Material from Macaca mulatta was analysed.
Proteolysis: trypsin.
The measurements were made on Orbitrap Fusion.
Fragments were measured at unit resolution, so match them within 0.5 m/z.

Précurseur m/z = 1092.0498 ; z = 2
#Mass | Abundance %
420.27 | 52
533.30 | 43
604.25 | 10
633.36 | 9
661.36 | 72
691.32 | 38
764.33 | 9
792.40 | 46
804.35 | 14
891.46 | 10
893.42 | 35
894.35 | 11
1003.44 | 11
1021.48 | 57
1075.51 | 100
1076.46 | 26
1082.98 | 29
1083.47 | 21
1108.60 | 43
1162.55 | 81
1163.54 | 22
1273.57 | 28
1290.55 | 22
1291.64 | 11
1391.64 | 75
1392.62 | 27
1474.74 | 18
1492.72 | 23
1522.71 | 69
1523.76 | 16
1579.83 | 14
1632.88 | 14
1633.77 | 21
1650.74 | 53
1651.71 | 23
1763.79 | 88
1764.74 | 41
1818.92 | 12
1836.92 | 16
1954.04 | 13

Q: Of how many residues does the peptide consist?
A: It contains 18 residues.

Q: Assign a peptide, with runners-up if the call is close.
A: [TMTpro]-DIQMTQSPSSLSASVGDR
Est. probability: 0.99

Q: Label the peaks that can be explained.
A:
420.27  b1
533.30  b2 or y5
604.25  y6
633.36  a3
661.36  b3
691.32  y7
764.33  a4
792.40  b4
804.35  y8
891.46  y9
893.42  b5
894.35  b5 13C
1003.44  b6-H2O
1021.48  b6
1075.51  y11
1076.46  y11 13C
1082.98  precursor-H2O 2+
1108.60  b7
1162.55  y12
1163.54  y12 13C
1273.57  y13-NH3
1290.55  y13
1291.64  y13 13C
1391.64  y14
1392.62  y14 13C
1474.74  b11-H2O
1492.72  b11
1522.71  y15
1523.76  y15 13C
1579.83  b12
1632.88  b13-H2O
1633.77  b13-NH3 or y16-NH3
1650.74  y16
1651.71  y16 13C
1763.79  y17
1764.74  y17 13C
1818.92  b15-H2O
1836.92  b15

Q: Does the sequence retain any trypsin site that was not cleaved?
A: No.

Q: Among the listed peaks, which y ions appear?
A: y6, y7, y8, y9, y11, y12, y13, y14, y15, y16 and y17.